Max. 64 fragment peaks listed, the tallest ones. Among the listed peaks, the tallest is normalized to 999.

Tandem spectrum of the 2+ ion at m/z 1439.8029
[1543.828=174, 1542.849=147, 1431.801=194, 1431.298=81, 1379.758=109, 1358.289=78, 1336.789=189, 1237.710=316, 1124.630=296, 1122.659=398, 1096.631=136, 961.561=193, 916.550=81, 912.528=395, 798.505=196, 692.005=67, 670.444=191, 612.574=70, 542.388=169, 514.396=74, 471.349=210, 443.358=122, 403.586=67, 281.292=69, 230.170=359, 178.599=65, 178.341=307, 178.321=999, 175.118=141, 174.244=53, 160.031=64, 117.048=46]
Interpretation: K[TMT6plex]LAQQYYLVYQEPIPTAQLVQR
P(correct): 0.98
Modified residues: a TMT 6/10/11-plex tag on K1 | Mass error: -1.5 ppm | Cleavages seen: 12 of 21 | Source protein: Proteasome subunit alpha type-2 (PSMA2, P25787) | Location: 92-113 | Species: Homo sapiens
Matched peaks: 175.118 -> y1 | 230.170 -> cleaved tag | 443.358 -> a2 | 471.349 -> b2 | 514.396 -> a3 | 542.388 -> b3 | 670.444 -> b4 | 798.505 -> b5 | 912.528 -> y8 | 961.561 -> b6 | 1096.631 -> a7 | 1122.659 -> y10 | 1124.630 -> b7 | 1237.710 -> b8 | 1336.789 -> b9 | 1379.758 -> y12 | 1431.298 -> precursor-NH3(2+) | 1431.801 -> precursor-NH3(2+) 13C | 1542.849 -> y13

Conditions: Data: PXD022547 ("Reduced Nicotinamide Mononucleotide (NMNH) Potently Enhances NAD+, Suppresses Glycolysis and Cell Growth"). The sample analysed here came from Homo sapiens. The study tests whether reduced nicotinamide mononucleotide (NMNH) raises NAD+ and NADH more strongly than NMN and how it affects glycolysis, the TCA cycle and cell growth. Proteomics of human cultured cells treated with NMNH or control used TMT sixplex labelling, so each run holds a mix of conditions, apparently split into HPLC fractions. The sample: material: cultured cells. Peptides were generated by digestion with trypsin. For these measurements the instrument was Orbitrap Fusion Lumos and fragmentation was done by HCD.